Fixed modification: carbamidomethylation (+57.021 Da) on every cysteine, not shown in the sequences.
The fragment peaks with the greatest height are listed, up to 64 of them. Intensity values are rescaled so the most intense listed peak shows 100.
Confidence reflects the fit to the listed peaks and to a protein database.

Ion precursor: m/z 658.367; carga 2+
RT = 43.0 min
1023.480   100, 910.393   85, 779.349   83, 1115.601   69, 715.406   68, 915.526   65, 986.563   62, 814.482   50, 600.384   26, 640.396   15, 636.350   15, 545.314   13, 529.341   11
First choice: SLEATVDAILAGR
Estimated confidence: 99%
Formula: C56H98N16O20
Theoretical neutral mass: 1314.7143 Da
Share of listed intensity explained: 53%
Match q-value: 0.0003
Labelled peaks: {"y5": 529.34, "y6": 600.38, "y7": 715.41, "y8": 814.48, "y9": 915.53, "y10": 986.56, "y11": 1115.60}

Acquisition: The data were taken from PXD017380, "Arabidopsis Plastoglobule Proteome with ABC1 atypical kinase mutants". The sample was taken from Arabidopsis thaliana. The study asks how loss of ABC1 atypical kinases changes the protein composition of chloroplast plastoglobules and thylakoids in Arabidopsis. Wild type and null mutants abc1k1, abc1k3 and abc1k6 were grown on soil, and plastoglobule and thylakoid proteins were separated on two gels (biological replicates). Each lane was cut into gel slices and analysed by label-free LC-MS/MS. Conditions of this sample: strain: Col-0; time: 2.5 weeks growth; medium: soil, 16 hour photoperiod. The proteins underwent trypsin digestion. The measurements were made on Q Exactive.